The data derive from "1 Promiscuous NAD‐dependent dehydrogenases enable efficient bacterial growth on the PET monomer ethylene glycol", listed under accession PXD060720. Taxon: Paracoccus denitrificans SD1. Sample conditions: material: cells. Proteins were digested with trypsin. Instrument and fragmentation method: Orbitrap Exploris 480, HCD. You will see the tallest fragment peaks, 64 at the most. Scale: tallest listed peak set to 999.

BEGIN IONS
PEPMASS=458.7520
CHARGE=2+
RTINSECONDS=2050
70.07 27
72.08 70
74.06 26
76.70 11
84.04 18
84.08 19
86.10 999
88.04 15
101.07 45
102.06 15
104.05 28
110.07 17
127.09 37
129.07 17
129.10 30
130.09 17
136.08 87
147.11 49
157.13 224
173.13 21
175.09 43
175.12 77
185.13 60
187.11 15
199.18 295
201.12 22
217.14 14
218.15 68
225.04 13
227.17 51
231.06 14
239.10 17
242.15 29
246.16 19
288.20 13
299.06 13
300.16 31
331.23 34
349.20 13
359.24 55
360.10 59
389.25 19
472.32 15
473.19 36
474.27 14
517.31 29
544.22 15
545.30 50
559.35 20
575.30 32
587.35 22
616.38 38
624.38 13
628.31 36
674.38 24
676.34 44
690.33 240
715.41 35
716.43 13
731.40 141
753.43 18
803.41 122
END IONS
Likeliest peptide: LLDDELAK 99%
Modified residues: none
Elemental formula: C40H69N9O15
Calculated mass: 915.4913 Da
Precursor mass error: -2.0 ppm
Share of listed intensity explained: 58%
Bonds covered: 6 of 7
Source protein: Alanine--tRNA ligase (alaS, A1AZL6)
Precursor neutral mass: 915.489 Da
Residues whose order the peaks leave open: D4-E5
Marked peaks: 84.04 is immonium E-H2O, 84.08 is immonium K-NH3, 86.10 is immonium L/I, 88.04 is immonium D, 102.06 is immonium E, 129.10 is y1-H2O, 130.09 is y1-NH3, 147.11 is y1, 199.18 is a2, 201.12 is y2-NH3, 218.15 is y2, 227.17 is b2, 231.06 is int. DD, 331.23 is y3, 360.10 is int. DDE, 473.19 is int. LDDE, 575.30 is y5, 690.33 is y6, 803.41 is y7
Looks chimeric with: AIDVQITR (2+, m/z 458.27): 175.12 is y1, 185.13 is b2, 300.16 is b3, 389.25 is y3, 517.31 is y4, 616.38 is y5, 731.40 is y6